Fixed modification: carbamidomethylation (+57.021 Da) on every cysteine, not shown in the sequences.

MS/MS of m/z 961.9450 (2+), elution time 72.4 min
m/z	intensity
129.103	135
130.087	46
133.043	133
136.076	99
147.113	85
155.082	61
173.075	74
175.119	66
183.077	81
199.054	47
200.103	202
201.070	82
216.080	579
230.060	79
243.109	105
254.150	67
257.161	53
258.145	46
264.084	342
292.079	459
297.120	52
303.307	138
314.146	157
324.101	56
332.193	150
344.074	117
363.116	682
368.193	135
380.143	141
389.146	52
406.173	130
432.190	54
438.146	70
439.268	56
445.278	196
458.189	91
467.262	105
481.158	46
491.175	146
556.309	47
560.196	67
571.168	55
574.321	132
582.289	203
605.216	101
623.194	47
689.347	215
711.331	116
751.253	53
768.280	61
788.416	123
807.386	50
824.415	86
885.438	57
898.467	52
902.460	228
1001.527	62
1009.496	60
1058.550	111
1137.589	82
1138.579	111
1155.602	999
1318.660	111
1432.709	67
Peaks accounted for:
* 147.113 = y1
* 332.193 = y3
* 445.278 = y4
* 574.321 = y5
* 689.347 = y6
* 788.416 = y7
* 902.460 = y8
* 1001.527 = y9
* 1058.550 = y10
* 1155.602 = y11
* 1318.660 = y12
* 1432.709 = y13
* 292.079 = b2
* 363.116 = b3
* 491.175 = b4
* 605.216 = b5
* 768.280 = b6
* 129.103 = y1-H2O
* 130.087 = y1-NH3
* 257.161 = y2-H2O
* 258.145 = y2-NH3
* 556.309 = y5-H2O
* 885.438 = y8-NH3
* 1137.589 = y11-H2O
* 1138.579 = y11-NH3
* 751.253 = b6-NH3
* 133.043 = a1
* 264.084 = a2
* 155.082 = internal PG
* 200.103 = internal AQ
* 243.109 = internal QN
* 254.150 = internal PGV
* 314.146 = internal AQN
* 368.193 = internal PGVN
* 406.173 = internal QNY
* 432.190 = internal NYPG
* 458.189 = internal NVDE
* 467.262 = internal PGVNV
* 582.289 = internal PGVNVD
* 136.076 = Imm-Y
Candidate: CMAQNYPGVNVDELGQK
ID confidence: 0.99
Modifications: only the fixed ones; Calculated mass: 1921.8662 Da; Mass error: +4.8 ppm; Share of listed intensity explained: 74%; Bond coverage: 14 of 16; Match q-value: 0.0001; Protein's organism: Mus musculus; Neutral mass: 1921.875 Da

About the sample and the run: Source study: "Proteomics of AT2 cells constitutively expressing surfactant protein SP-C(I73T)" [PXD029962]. The origin of the sample is Mus musculus. Recorded for this sample: strain: C57BL/6J; material: isolated lung alveolar type 2 cells; genotype: wild type (WT/CreERT). Enzymatic digestion was performed using trypsin. Mass spectrometer: Q Exactive HF. Fragmentation method: HCD.